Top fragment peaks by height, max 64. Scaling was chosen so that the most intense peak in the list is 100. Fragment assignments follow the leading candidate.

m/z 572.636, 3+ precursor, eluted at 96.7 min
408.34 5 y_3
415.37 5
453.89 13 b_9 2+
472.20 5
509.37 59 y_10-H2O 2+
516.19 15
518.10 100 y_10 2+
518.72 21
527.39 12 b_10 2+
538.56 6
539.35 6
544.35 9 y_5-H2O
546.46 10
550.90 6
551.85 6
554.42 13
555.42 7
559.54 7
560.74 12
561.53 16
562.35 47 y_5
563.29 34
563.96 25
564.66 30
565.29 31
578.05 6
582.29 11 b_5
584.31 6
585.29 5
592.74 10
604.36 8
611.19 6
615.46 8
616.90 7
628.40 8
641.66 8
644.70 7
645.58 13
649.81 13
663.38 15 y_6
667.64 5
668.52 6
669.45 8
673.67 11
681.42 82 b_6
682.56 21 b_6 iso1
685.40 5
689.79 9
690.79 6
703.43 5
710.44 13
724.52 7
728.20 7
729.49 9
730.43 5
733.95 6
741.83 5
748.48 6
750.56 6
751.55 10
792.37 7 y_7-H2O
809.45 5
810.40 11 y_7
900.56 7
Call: HIIFAVPGAFTPGC(pam)SK [35%]; alternatively anything else [65%]
Measured neutral mass: 1714.886 Da

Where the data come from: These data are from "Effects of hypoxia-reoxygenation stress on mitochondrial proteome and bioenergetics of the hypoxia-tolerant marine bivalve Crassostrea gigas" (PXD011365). In terms of species, the sample is from Magallana gigas. Experimental condition: material: gill mitochondria; extract: phosphoprotein-enriched mitochondrial proteins. Proteolytic enzyme: trypsin. The data were collected using CID fragmentation. Expect fragment mass errors of up to 0.5 m/z.